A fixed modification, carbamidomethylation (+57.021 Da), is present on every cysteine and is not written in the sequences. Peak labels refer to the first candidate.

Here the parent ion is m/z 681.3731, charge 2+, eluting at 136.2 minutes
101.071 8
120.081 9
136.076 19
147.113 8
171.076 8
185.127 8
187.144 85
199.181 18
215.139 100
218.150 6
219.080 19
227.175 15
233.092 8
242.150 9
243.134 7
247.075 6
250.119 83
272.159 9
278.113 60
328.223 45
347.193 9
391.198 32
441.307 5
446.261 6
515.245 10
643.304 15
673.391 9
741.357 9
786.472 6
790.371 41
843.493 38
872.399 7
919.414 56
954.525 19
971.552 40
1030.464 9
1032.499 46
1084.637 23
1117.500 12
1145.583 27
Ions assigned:
| m/z | ion |
|---|---|
| 101.071 | immonium Q |
| 136.076 | immonium Y |
| 147.113 | y1 |
| 218.150 | y2 |
| 250.119 | a2 |
| 278.113 | b2 |
| 347.193 | y3 |
| 391.198 | b3 |
| 446.261 | y4 |
| 673.391 | y6 |
| 786.472 | y7 |
| 843.493 | y8 |
| 954.525 | y9-NH3 |
| 971.552 | y9 |
| 1084.637 | y10 |
Putative peptide: NYIQGINLVQ[Deamidated]AK (0.98)
Mods: deamidation on Q10; Formula: C61H100N16O19; Precursor error: -2.5 ppm; Share of listed intensity explained: 39%; Bond coverage: 9 of 11; Residues the ladder does not order: N1-Y2, N7-L8

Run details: Species sampled: Homo sapiens. Conditions of this sample: material: cells; strain: 143B.TK- and its rho0 derivative (mixed); method: SILAC labelling, Q Exactive; silac mix: rho0 cells versus parental 143B.TK- cells. The sample was digested using trypsin. The technique used to fragment the peptides was HCD.